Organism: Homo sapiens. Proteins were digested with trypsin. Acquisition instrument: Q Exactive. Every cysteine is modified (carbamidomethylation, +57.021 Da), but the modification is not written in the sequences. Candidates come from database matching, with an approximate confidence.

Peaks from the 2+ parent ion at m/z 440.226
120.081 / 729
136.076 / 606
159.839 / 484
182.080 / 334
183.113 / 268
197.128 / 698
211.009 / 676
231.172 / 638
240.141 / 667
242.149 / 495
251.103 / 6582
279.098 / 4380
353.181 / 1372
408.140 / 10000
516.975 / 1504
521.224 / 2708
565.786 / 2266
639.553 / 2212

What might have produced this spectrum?
DYELQLV (0.90)

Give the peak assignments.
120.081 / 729 ?
136.076 / 606 Imm-Y
159.839 / 484 ?
182.080 / 334 ?
183.113 / 268 ?
197.128 / 698 ?
211.009 / 676 ?
231.172 / 638 y2
240.141 / 667 ?
242.149 / 495 internal LQ
251.103 / 6582 a2
279.098 / 4380 b2
353.181 / 1372 ?
408.140 / 10000 b3
516.975 / 1504 ?
521.224 / 2708 b4
565.786 / 2266 ?
639.553 / 2212 ?

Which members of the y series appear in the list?
y2.

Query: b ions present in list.
b2, b3 and b4.

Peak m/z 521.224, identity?
m/z 521.224 = b4; the first 4 residues (DYEL), charge 1+.